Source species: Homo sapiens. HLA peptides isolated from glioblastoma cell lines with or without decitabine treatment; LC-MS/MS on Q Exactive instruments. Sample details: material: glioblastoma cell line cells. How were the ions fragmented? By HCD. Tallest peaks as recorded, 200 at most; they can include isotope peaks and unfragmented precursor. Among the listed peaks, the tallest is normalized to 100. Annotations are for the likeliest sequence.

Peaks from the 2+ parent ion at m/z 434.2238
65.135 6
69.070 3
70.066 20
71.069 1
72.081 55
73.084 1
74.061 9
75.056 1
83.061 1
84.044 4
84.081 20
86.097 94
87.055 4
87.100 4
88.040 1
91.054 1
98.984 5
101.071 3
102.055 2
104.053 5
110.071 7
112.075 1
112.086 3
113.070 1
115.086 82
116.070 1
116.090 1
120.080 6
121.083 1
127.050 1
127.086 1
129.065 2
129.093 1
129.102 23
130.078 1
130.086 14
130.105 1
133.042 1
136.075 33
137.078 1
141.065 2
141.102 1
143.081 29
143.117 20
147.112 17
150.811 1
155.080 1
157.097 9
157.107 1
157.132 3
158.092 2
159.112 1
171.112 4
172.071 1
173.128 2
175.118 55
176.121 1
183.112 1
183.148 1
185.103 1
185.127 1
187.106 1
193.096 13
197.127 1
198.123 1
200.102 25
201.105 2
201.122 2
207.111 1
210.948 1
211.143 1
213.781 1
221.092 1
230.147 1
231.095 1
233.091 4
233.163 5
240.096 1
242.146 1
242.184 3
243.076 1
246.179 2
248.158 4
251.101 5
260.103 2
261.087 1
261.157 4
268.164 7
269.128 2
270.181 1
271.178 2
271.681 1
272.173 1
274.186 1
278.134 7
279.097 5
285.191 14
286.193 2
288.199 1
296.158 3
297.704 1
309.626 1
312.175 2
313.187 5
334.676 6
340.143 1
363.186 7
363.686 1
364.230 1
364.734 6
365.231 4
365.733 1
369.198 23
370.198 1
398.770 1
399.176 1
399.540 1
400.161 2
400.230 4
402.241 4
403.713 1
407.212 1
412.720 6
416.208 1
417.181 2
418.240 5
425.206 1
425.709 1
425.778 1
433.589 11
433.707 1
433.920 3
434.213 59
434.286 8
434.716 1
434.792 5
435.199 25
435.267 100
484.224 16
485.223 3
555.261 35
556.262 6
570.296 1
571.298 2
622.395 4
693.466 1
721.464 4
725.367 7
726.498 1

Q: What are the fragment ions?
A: V immonium at 72.081, V immonium isotope at 73.084, L/I immonium at 86.097, L/I immonium isotope at 87.100, D immonium at 88.040, H immonium at 110.071, R-NH3 immonium at 112.086, a1 at 115.086, a1 isotope at 116.090, b1 at 143.081, int GI-CO at 143.117, y1-H2O at 157.107, int IA-CO at 157.132, y1-NH3 at 158.092, int GI at 171.112, y1 at 175.118, y1 isotope at 176.121, int IA at 185.127, b2 at 200.102, b2 isotope at 201.105, y5-H2O 2+ at 269.128, y5 2+ at 278.134, a3 at 285.191, a3 isotope at 286.193, y2 at 312.175, b3 at 313.187, y6 2+ at 334.676, y7 2+ at 363.186, y7 2+ isotope at 363.686, y3 at 369.198, y3 isotope at 370.198, y4 at 484.224, y4 isotope at 485.223, y5 at 555.261, y5 isotope at 556.262, y7 at 725.367

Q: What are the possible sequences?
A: [+43.0058]-VGIADGHR, 99%

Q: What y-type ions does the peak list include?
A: y1, y2, y3, y4, y5, y6 and y7.